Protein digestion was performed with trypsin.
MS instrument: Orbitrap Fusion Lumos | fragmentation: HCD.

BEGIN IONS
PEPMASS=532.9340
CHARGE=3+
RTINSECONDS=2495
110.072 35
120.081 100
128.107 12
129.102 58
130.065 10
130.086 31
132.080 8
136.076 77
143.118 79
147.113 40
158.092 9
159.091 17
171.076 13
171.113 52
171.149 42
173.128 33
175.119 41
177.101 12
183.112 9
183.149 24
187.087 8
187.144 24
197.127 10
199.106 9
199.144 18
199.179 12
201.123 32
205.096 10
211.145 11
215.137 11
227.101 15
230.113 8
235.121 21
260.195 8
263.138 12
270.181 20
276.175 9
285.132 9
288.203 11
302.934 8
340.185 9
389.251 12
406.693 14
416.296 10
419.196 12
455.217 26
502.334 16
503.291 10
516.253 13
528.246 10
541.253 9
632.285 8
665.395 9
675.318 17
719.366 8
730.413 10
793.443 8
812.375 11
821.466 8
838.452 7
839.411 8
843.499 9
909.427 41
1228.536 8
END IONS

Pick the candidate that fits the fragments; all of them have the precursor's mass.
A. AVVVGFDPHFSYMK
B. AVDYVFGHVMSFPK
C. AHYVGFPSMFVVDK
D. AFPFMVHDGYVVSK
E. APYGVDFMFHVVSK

A - AVVVGFDPHFSYMK.

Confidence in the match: 0.99
Assignments: imm. H = 110.072, imm. F = 120.081, y1-H2O = 129.102, y1-NH3 = 130.086, imm. Y = 136.076, a2 = 143.118, y1 = 147.113, b2 = 171.113, int. VV-CO = 171.149, int. GF-CO = 177.101, int. VV = 199.144, int. GF = 205.096, int. PH = 235.121, b3 = 270.181, int. HF = 285.132, y6++ = 406.693, y7++ = 455.217, y4 = 528.246, int. PHFSY = 632.285, y5 = 675.318, y6 = 812.375, y7 = 909.427, y10 = 1228.536